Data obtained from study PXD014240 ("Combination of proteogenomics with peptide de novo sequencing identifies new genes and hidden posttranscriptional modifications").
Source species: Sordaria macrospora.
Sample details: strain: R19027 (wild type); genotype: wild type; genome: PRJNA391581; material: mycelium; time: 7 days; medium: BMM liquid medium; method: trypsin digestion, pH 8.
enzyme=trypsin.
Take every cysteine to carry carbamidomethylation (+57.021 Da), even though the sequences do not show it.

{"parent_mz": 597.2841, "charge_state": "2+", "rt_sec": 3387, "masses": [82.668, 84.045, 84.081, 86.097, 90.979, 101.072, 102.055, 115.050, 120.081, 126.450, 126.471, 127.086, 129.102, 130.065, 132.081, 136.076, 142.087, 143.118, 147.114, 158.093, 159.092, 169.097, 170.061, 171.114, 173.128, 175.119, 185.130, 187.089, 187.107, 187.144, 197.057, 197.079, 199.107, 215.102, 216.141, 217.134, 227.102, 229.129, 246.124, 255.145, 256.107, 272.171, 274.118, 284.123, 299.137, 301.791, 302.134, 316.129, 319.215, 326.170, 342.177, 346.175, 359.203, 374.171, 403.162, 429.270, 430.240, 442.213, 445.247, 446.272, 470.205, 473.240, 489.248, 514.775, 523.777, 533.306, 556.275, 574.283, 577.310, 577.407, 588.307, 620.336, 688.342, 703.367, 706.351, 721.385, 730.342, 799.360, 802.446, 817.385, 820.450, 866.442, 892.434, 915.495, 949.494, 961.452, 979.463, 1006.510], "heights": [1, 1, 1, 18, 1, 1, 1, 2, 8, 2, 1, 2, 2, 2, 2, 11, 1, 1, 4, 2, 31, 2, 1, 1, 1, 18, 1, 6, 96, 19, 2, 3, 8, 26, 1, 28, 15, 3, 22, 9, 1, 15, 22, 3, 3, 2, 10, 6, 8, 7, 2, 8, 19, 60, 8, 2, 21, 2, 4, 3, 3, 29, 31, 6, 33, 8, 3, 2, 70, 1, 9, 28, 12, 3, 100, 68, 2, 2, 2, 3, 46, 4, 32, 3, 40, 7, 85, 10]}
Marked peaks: y1 +R = 175.119 | y2 +P = 272.171 | y3 +S = 359.203 | y4 +A = 430.240 | y5 +F = 577.310 | y6 +E = 706.351 | y7 +W = 892.434 | y8 +S = 979.463 | b2 +DV = 215.102 | b3 +S = 302.134 | y1-NH3 = 158.093 | y2-NH3 = 255.145 | y3-NH3 = 342.177 | y6-H2O = 688.342 | y8-H2O = 961.452 | b3-H2O = 284.123 | b4-H2O = 470.205 | a2 = 187.107 | SW-CO internal = 246.124 | SW-H2O internal = 256.107 | SW internal = 274.118 | WE internal = 316.129 | SWE internal = 403.162 | immonium E-H2O = 84.045 | immonium E = 102.055 | immonium F = 120.081 | immonium W = 159.092
Best candidate: DVSWEFASPR
Certainty: 99%
Alternatives: none close
Mods: none | Calculated mass: 1192.5513 Da | Mass error: +2.0 ppm | Explained intensity: 52% | Cleavages seen: 8 of 9 | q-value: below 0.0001 | Protein match: Uncharacterized protein (SMACR_01333, A0A8S8ZT85) | Position in protein: 961-970 | Species: Sordaria macrospora | Observed mass: 1192.554 Da